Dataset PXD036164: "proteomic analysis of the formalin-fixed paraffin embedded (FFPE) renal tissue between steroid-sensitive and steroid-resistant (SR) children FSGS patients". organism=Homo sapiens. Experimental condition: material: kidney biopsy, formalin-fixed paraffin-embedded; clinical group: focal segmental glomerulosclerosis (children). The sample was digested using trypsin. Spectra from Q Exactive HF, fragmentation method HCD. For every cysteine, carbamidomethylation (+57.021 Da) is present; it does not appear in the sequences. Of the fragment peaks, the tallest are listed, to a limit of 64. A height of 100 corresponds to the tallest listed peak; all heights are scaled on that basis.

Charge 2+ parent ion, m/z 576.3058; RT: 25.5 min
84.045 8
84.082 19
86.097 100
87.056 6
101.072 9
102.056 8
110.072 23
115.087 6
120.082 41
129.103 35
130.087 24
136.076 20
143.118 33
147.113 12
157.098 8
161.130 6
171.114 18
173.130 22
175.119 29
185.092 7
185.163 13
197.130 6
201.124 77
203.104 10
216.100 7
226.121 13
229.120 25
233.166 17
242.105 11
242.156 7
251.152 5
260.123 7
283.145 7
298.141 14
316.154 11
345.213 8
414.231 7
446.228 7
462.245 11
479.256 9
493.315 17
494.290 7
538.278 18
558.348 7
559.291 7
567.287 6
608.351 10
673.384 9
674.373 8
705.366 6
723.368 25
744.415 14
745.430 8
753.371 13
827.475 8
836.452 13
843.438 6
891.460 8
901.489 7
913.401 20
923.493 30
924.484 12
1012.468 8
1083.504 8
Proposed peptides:
1. DLSLDDFK(me)GK (prob. 0.85)
Modifications: methylation on K8
Calculated mass: 1150.5870 Da
Explained intensity: 48%
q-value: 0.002
From protein: Thioredoxin-dependent peroxide reductase, mitochondrial (PRDX3, P30048)
Observed mass: 1150.597 Da
Ions assigned:
mz,ion
84.082,imm K-NH3
86.097,imm L/I
120.082,imm F
129.103,y1-H2O
130.087,y1-NH3
147.113,y1
201.124,a2
229.120,b2
298.141,b3-H2O
316.154,b3
462.245,y8++
493.315,y4
567.287,precursor-H2O++
608.351,y5
705.366,y6-H2O
723.368,y6
836.452,y7
923.493,y8